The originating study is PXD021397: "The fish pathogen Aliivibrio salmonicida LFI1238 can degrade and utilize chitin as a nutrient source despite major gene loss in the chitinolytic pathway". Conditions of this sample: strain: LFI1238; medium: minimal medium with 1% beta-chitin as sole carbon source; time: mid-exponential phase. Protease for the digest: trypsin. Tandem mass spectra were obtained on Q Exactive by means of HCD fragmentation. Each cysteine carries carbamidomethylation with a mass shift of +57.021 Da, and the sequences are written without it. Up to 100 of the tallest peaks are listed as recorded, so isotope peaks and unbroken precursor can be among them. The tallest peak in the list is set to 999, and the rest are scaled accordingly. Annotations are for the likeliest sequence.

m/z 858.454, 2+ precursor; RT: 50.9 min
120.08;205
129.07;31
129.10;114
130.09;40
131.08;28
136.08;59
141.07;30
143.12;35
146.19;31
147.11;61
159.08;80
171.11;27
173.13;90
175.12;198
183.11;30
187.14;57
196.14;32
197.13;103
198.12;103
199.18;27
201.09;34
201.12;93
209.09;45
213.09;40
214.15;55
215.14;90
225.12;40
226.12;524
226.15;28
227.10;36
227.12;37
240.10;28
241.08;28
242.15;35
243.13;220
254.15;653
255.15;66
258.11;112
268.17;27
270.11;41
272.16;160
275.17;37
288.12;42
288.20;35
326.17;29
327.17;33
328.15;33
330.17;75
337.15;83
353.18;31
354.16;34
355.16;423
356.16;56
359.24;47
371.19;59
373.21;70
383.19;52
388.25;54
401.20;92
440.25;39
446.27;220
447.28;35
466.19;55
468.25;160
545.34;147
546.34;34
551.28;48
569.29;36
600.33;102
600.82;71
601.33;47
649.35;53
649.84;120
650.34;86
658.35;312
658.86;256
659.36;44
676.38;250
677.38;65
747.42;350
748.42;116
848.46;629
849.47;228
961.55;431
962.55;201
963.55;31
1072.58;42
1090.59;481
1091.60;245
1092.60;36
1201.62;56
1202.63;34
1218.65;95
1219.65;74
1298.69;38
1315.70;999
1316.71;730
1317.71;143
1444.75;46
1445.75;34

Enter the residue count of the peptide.
It contains 16 residues.

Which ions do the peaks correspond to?
y1 (175.12), y2 (288.20), y3 (359.24), y4 (446.27), y5 (545.34), y6 (676.38), y7 (747.42), y8 (848.46), y9 (961.55), y10 (1090.59), y11 (1218.65), y12 (1315.70), y12++ (658.35), y13 (1444.75), b2 (159.08), b3 (272.16), b4 (401.20), y10-H2O (1072.58), y11-NH3 (1201.62), y11-H2O++ (600.82), y12-NH3 (1298.69), y12-H2O++ (649.35), y12-NH3++ (649.84), b2-H2O (141.07), b3-H2O (254.15), b4-H2O (383.19), a2 (131.08), a4 (373.21), int SL-CO (173.13), int SL-H2O (183.11), int LT-CO (187.14), int LT-H2O (197.13), int PQ-CO (198.12), int SL (201.12), int EP-H2O (209.09), int LT (215.14), int LE-H2O (225.12), int PQ (226.12), int EP (227.10), int QE-H2O (240.10), int LE (243.13), int QE (258.11), int SLE (330.17), int EPQ-H2O (337.15), int QEL-H2O (353.18), int EPQ (355.16), int QEL (371.19), int LEPQ (468.25), int PQELT (569.29), int PQ iso1 (227.12), b3-H2O iso1 (255.15), int EPQ iso1 (356.16), y4 iso1 (447.28), y5 iso1 (546.34), y11-H2O++ iso1 (601.33), y12-NH3++ iso1 (650.34), y12++ iso1 (658.86), y12++ iso2 (659.36), y6 iso1 (677.38), y7 iso1 (748.42), y8 iso1 (849.47), y9 iso1 (962.55), y9 iso2 (963.55), y10 iso1 (1091.60), y10 iso2 (1092.60), y11-NH3 iso1 (1202.63), y11 iso1 (1219.65), y12 iso1 (1316.71), y12 iso2 (1317.71), y13 iso1 (1445.75)

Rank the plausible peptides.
{"ASLEPQELTAMVSAIR": 0.99}

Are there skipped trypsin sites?
The peptide contains none.

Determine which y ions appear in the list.
y1, y2, y3, y4, y5, y6, y7, y8, y9, y10, y11, y12 and y13.

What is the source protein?
N-acetylneuraminic acid synthase (VSAL_I0169, B6EPC6), residues 263 to 278.